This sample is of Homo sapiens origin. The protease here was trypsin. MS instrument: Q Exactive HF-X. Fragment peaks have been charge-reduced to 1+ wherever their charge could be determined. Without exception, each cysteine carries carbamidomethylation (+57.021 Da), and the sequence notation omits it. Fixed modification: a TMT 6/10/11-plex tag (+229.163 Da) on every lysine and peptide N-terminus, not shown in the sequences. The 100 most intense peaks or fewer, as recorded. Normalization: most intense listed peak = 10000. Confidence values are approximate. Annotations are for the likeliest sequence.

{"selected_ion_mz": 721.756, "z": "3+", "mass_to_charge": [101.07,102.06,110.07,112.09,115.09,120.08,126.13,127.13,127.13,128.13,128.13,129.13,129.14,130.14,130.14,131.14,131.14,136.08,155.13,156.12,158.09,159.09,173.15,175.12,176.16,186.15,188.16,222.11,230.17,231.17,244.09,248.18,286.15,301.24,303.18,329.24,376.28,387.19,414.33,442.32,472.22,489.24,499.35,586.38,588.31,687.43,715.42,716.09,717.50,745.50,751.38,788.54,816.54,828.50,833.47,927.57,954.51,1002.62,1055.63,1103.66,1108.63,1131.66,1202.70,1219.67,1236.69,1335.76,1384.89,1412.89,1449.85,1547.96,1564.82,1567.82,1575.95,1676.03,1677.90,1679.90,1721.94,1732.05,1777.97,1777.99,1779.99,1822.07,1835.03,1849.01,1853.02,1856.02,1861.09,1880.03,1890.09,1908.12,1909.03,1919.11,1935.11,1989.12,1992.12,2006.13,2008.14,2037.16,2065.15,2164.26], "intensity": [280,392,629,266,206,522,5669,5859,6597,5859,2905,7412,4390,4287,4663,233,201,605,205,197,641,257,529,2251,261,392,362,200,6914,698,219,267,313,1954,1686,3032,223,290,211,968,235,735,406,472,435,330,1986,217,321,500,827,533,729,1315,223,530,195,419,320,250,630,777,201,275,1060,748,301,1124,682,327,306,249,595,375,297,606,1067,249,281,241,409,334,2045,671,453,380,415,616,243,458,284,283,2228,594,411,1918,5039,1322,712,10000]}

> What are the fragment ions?
y1+ +R = 175.12, y3+ +GA = 303.18, y5+ +GE = 489.24, y6+ +V = 588.31, y7+ +Y = 751.38, y8+ +K = 1108.63, y9+ +Q = 1236.69, y10+ +V = 1335.76, y14+ = 1721.94, y15+ +I = 1835.03, b1+ +V = 329.24, b2+ +I = 442.32, b3+ +G = 499.35, b4+ +S = 586.38, b5+ +E = 715.42, b6+ +L = 828.50, b7+ +V = 927.57, b8+ +Q = 1055.63, b9+ +K = 1412.89, b10+ +Y = 1575.95, b12+ +VG = 1732.05, b13+ +E = 1861.09, y1-NH3+ = 158.09, y3-NH3+ = 286.15, y5-NH3+ = 472.22, y9-NH3+ = 1219.67, a1+ = 301.24, a2+ = 414.33, a5+ = 687.43, a9+ = 1384.89, a10+ = 1547.96, precursor-NH3+++ = 716.09, internal-GEG = 244.09, internal-IGSE = 387.19, immonium Q = 101.07, immonium E = 102.06, immonium R-NH3 = 112.09, immonium Y = 136.08, tag ion = 230.17, reporter ion = 126.13, reporter ion = 127.13, reporter ion = 127.13, reporter ion = 128.13, reporter ion = 128.13, reporter ion = 129.13, reporter ion = 129.14, reporter ion = 130.14, reporter ion = 130.14, reporter ion = 131.14, reporter ion = 131.14, tag ion M+1 = 231.17

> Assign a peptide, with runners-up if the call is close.
VIGSELVQKYVGEGAR
Assignment confidence: near certain
Lower-ranked matches: n/a

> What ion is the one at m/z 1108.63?
That peak, m/z 1108.63, is y8+: the last 8 residues (KYVGEGAR), charge 1+.

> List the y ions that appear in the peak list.
y1, y3, y5, y6, y7, y8, y9, y10, y14 and y15.

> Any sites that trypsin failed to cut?
Missed cleavages: 1; C-terminal to K9.